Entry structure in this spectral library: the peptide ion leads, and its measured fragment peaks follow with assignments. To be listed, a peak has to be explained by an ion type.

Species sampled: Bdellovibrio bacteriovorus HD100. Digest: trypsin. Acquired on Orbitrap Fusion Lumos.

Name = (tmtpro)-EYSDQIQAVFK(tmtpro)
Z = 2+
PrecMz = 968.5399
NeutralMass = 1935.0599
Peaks
451.32	100.0% [y1]
434.26	93.4% [b1]
927.44	93.2% [b5]
598.39	79.8% [y2]
799.38	77.9% [b4]
1040.52	54.1% [b6]
768.49	52.3% [y4]
1168.58	49.6% [b7]
1240.62	48.7% [b8 iso1]
1239.62	43.3% [b8]
697.46	41.0% [y3]
896.55	37.8% [y5]
305.21	32.2% [tag ion]
597.32	31.5% [b2]
1338.68	27.7% [b9]
1138.70	20.5% [y7 iso1]
1137.69	14.6% [y7]
406.26	13.2% [a1]
1012.52	12.6% [a6]
1140.58	12.0% [a7]
684.35	11.4% [b3]
Certainty: secure, 99%

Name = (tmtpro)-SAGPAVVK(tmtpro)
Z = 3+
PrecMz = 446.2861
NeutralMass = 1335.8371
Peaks
520.30	100.0% [b3]
451.32	76.6% [y1]
688.39	71.6% [b5]
550.39	55.3% [y2]
660.40	22.3% [a5]
649.46	11.1% [y3]
787.46	10.3% [b6]
463.28	8.4% [b2]
392.25	7.2% [b1]
502.29	5.3% [b3-18]
759.47	4.3% [a6]
305.21	4.1% [tag ion]
720.50	3.3% [y4]
275.70	2.6% [y2(2+)]
617.36	2.3% [b4]
492.31	1.1% [a3]
Certainty: secure, 99%

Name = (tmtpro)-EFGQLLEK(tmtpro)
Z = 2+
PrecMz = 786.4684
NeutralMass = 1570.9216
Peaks
766.40	100.0% [b4]
451.32	98.6% [y1]
434.26	82.6% [b1]
879.49	79.8% [b5]
992.57	64.5% [b6]
1121.62	62.8% [b7]
580.36	61.9% [y2]
693.45	59.8% [y3]
1138.68	42.0% [y7]
806.53	38.5% [y4]
581.32	37.7% [b2]
305.21	33.5% [tag ion]
638.34	28.6% [b3]
991.61	27.6% [y6]
738.41	23.0% [a4]
777.46	19.6% [precursor-18(2+)]
406.26	19.4% [a1]
851.49	19.2% [a5]
553.33	14.4% [a2]
777.96	11.7% [precursor-17(2+)]
934.59	10.1% [y5]
964.58	9.2% [a6]
333.16	8.4% [int(FGQ)]
562.36	6.8% [y2-18]
434.29	6.7% [y1-17]
1093.62	6.0% [a7]
299.17	5.4% [int(GQL)]
Certainty: secure, 99%

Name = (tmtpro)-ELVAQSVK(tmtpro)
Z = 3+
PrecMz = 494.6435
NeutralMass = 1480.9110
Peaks
451.32	100.0% [y1]
547.34	67.0% [b2]
646.41	66.0% [b3]
434.26	25.5% [b1]
637.42	23.8% [y3]
305.21	22.7% [tag ion]
550.39	22.2% [y2]
717.45	22.1% [b4]
748.45	6.5% [y4-17]
618.42	6.0% [a3]
914.53	4.7% [b6-18]
374.24	3.4% [y4-18(2+)]
845.51	3.1% [b5]
Certainty: secure, 99%

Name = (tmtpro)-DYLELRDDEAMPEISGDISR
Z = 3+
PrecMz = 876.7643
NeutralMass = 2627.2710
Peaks
375.23	100.0% [y3]
902.93	87.1% [y16(2+) iso1]
973.49	77.5% [y9]
902.43	70.9% [y16(2+)]
1128.03	62.5% [b17(2+) iso1]
662.84	59.4% [b8(2+)]
825.43	49.2% [b4]
828.40	46.5% [b11(2+)]
1105.03	43.4% [y19(2+)]
1304.61	43.1% [y12]
747.40	38.4% [y7]
1127.53	35.4% [b17(2+)]
941.44	34.1% [b13(2+)]
420.24	29.3% [b1]
1175.57	26.1% [y11]
634.31	24.5% [y6]
762.88	24.3% [b10(2+)]
727.36	20.4% [b9(2+)]
605.33	20.3% [b7(2+)]
871.09	19.3% [precursor-17(3+)]
599.26	16.5% [int(PEISGD)]
696.39	15.9% [b3]
227.10	14.5% [int(PE)]
1104.53	14.3% [y10]
583.30	14.2% [b2]
1419.64	13.2% [y13]
938.51	12.9% [b5]
547.28	11.8% [y5]
262.15	10.6% [y2]
1517.65	9.7% [y14-17]
997.99	8.8% [b14(2+)]
1096.52	8.7% [y19-17(2+)]
373.17	8.1% [int(ISGD)]
487.25	7.4% [y9(2+)]
1534.66	7.3% [y14]
357.22	7.1% [y3-18]
245.12	7.0% [y2-17]
547.81	6.5% [b6(2+)]
797.44	6.0% [a4]
385.22	5.5% [int(LRD)]
305.22	5.4% [tag ion]
Certainty: secure, 99%